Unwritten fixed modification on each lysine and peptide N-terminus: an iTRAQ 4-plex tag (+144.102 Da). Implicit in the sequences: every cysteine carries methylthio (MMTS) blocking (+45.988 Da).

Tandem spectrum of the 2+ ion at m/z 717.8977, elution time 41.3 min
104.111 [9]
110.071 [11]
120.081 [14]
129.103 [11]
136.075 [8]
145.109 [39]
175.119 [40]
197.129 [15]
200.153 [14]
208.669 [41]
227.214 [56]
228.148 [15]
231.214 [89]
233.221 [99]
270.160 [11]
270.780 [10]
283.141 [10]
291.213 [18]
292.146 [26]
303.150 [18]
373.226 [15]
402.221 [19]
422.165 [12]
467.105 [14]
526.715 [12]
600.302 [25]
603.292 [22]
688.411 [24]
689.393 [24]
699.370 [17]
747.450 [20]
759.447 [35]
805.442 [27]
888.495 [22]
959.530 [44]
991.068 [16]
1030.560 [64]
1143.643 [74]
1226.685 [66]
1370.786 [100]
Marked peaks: 175.119 y1 +R, 688.411 y6, 759.447 y7 +A, 888.495 y8 +E, 959.530 y9 +A, 1030.560 y10 +A, 1143.643 y11 +I, 292.146 b1 +M[+15.9949], 120.081 immonium F, 145.109 whole tag
Suggested sequence: M[+15.9949]IAAEAPVVFAR
Match confidence: 0.99
Calculated monoisotopic mass: 1433.7823 Da | Precursor error: -1.0 ppm | Share of listed intensity explained: 32% | Backbone bonds with an ion: 7 of 11 | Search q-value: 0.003 | Neutral mass: 1433.781 Da | Residues the ladder does not order: P7-A11

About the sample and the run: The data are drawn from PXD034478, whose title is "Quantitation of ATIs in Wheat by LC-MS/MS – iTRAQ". The study covers Triticum aestivum and Triticum turgidum subsp. durum. The sample: material: wholemeal flour (grain); extract: total extractable protein (50% 1-propanol, Tris-HCl, DTT), tryptic peptides; itraq mix: control cultivar (114, 116) and ATI-silenced line (115, 117). Peptides were generated by digestion with trypsin. The measurements were made on Q Exactive HF.